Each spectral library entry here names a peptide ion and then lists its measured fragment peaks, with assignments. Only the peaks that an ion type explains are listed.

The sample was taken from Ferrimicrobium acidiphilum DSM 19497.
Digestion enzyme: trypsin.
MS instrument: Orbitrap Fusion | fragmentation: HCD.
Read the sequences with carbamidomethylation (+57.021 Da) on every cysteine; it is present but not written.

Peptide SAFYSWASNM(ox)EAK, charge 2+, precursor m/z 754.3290
130.086 (0.016) "y1-NH3"
131.081 (0.073) "a2"
136.075 (0.144) "Imm-Y"
147.112 (0.032) "y1"
159.076 (0.115) "b2"
159.091 (0.050) "Imm-W"
218.150 (0.044) "y2"
219.112 (0.016) "internal AF"
223.107 (0.017) "internal YS-CO"
246.124 (0.018) "internal SW-CO"
251.103 (0.043) "internal YS"
274.119 (0.031) "internal SW"
283.144 (0.218) "internal FY-CO"
288.134 (0.021) "b3-H2O"
306.145 (0.475) "b3"
311.139 (0.090) "internal FY"
327.144 (0.015) "internal SWA-H2O"
329.181 (0.021) "y3-H2O"
345.156 (0.026) "internal SWA"
347.191 (0.026) "y3"
348.155 (0.026) "y6^2"
380.160 (0.042) "internal FYS-H2O"
382.178 (0.013) "internal AFY"
398.171 (0.070) "internal FYS"
419.169 (0.021) "internal YSW-H2O"
430.228 (0.020) "y4-CH4SO"
437.182 (0.015) "internal YSW"
441.214 (0.064) "a4"
451.196 (0.030) "b4-H2O"
468.197 (0.017) "y8-NH3^2"
469.208 (0.046) "b4"
476.714 (0.032) "y8^2"
478.160 (0.019) "internal SNM(ox)E"
494.228 (0.061) "y4"
511.222 (0.033) "y9-H2O^2"
528.244 (0.026) "a5"
538.233 (0.057) "b5-H2O"
544.271 (0.034) "y5-CH4SO"
556.242 (0.058) "b5"
591.244 (0.016) "y5-NH3"
601.766 (0.012) "y10^2"
608.271 (0.104) "y5"
631.305 (0.137) "y6-CH4SO"
666.291 (0.017) "y11-H2O^2"
675.292 (0.020) "y11^2"
677.292 (0.015) "y6-H2O"
678.278 (0.019) "y6-NH3"
695.303 (0.474) "y6"
702.342 (0.237) "y7-CH4SO"
714.320 (0.016) "a6"
724.309 (0.035) "b6-H2O"
742.313 (0.021) "b6"
748.331 (0.029) "y7-H2O"
749.315 (0.024) "y7-NH3"
766.340 (0.694) "y7"
795.344 (0.032) "b7-H2O"
888.421 (0.233) "y8-CH4SO"
934.411 (0.031) "y8-H2O"
935.397 (0.026) "y8-NH3"
952.418 (0.592) "y8"
975.453 (0.420) "y9-CH4SO"
1021.438 (0.063) "y9-H2O"
1039.450 (1.000) "y9"
1138.514 (0.214) "y10-CH4SO"
1184.500 (0.035) "y10-H2O"
1202.512 (0.416) "y10"
1285.583 (0.032) "y11-CH4SO"
1349.579 (0.064) "y11"
Chance of being right: 99%

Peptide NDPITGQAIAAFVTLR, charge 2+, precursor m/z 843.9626
175.119 (0.197) "y1"
327.129 (0.183) "b3"
541.267 (0.102) "b5"
635.389 (0.116) "y5"
706.428 (0.188) "y6"
729.430 (0.375) "y14^2"
777.465 (0.363) "y7"
797.381 (0.143) "b8"
890.546 (0.371) "y8"
961.584 (0.365) "y9"
1089.652 (0.162) "y10"
1146.667 (0.623) "y11"
1247.715 (1.000) "y12"
Chance of being right: 99%